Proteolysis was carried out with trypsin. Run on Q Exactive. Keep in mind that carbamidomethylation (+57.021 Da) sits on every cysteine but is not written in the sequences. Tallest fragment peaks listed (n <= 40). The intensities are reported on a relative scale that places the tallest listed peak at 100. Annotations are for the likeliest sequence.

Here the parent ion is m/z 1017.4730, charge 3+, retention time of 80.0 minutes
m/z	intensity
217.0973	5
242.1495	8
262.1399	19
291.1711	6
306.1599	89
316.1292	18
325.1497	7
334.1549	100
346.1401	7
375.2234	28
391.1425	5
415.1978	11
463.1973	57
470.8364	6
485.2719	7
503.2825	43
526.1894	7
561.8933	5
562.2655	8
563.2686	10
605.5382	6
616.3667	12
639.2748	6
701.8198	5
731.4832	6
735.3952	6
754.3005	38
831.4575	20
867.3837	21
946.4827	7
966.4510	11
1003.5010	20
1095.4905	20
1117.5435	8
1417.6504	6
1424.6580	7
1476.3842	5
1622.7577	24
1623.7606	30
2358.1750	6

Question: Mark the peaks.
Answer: 334.1549 is b2, 306.1599 is a2, 463.1973 is b3, 503.2825 is y4, 1623.7606 is y15 isotope, 375.2234 is y3, 1622.7577 is y15, 831.4575 is y7, 1003.5010 is y9, 262.1399 is y2, 316.1292 is int WE, 616.3667 is y5, 415.1978 is int WEV, 242.1495 is int QI, 562.2655 is b4, 1117.5435 is y10, 485.2719 is y4-H2O, 1424.6580 is y13, 946.4827 is y8

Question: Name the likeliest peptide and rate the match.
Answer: FWEVISDEHGIDPTGSYNGDSQIQLDK, 0.99

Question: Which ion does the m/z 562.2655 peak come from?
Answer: m/z 562.2655 represents b4, namely the first 4 residues (FWEV), charge 1+.